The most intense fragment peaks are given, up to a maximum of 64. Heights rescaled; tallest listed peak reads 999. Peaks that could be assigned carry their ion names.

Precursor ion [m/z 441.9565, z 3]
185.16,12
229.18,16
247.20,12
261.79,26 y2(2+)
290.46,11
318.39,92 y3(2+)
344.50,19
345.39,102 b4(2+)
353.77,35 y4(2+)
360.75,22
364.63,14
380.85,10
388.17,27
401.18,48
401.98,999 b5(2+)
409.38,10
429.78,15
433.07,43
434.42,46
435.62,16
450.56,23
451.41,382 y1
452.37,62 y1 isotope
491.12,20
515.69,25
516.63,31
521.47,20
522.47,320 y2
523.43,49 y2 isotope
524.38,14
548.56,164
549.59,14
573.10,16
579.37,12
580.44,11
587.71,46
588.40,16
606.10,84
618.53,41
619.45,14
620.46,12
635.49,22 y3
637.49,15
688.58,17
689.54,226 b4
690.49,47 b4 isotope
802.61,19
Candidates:
1) (tmtpro)-EAIAIAK(tmtpro) | 95%
Mods: a TMTpro tag on the N-terminus and a TMTpro tag on K7
Formula: C48[13C]14H108N10[15N]4O16
Share of listed intensity explained: 72%
Backbone bonds with an ion: 4 of 6
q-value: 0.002
Species: Homo sapiens
Precursor neutral mass: 1322.848 Da
Order not shown by the fragments: E1-I3

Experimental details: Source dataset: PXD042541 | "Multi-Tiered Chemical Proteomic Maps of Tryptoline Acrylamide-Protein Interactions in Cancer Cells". Material from Homo sapiens was analysed. Human cancer cells treated with alkynylated stereoprobes; labelled proteins enriched and analysed by multiplexed chemoproteomic LC-MS/MS on Orbitrap Fusion/Eclipse. The sample: strain: Ramos; material: cells. Peptides were generated by digestion with trypsin. The peptide ions were fragmented by CID. Fragments were measured at unit resolution, so match them within 0.5 m/z.